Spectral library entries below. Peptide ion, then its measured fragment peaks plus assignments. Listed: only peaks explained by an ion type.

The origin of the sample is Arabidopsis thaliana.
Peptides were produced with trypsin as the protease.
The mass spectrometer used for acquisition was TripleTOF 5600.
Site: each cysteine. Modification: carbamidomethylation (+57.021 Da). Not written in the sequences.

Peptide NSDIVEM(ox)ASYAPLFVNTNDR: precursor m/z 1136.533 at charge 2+
317.1057	11	b(3)
413.1657	5	b(4)-NH3
430.1878	9	b(4)
501.2629	8	a(5)
529.2658	16	b(5)
619.2808	17	y(5)
658.3030	5	b(6)
718.3481	14	y(6)
865.4189	13	y(7)
876.3748	16	b(8)
1075.5597	98	y(9)
1108.4568	31	b(10)-H2O
1127.4871	3	precursor-H2O++
1146.5801	100	y(10)
1179.4994	13	b(11)-H2O
1197.5198	27	b(11)
1309.6537	25	y(11)
1396.6755	15	y(12)
1467.7115	14	y(13)
1468.7343	5	y(13) isotope
1554.7092	10	b(14)
1614.7573	10	y(14)
1743.8362	13	y(15)
1842.8846	8	y(16)
1982.8826	3	b(18)
Estimated probability: 0.99